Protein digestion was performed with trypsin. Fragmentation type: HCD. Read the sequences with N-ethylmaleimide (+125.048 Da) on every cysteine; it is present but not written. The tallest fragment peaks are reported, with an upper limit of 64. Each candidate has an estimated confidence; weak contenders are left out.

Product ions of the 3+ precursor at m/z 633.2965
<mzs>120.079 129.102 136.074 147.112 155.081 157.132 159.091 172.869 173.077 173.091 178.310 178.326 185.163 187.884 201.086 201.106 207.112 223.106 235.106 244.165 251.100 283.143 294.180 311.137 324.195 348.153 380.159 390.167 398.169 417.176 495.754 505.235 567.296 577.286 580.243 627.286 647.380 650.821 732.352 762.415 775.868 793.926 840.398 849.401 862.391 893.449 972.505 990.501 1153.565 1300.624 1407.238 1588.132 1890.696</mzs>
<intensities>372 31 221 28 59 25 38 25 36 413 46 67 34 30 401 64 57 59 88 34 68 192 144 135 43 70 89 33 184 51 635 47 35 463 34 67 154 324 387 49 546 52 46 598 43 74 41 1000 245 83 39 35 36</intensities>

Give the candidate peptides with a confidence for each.
1) AEFSYFYPMDIRSSGK [confident, 99%]

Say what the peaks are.
Imm-F at 120.079; y1-H2O at 129.102; Imm-Y at 136.074; y1 at 147.112; a2 at 173.091; b2 at 201.086; int(FS-CO) at 207.112; int(SY-CO) at 223.106; int(FS) at 235.106; int(SY) at 251.100; int(YF-CO) at 283.143; int(YF) at 311.137; y6++ at 324.195; b3 at 348.153; int(FSY-H2O) at 380.159; int(FSY) at 398.169; b4-H2O at 417.176; y9++ at 495.754; y10++ at 577.286; b5-H2O at 580.243; y6 at 647.380; y11++ at 650.821; y12++ at 732.352; y7 at 762.415; y13++ at 775.868; y14-H2O++ at 840.398; y14++ at 849.401; y8 at 893.449; y9 at 990.501; y10 at 1153.565; y11 at 1300.624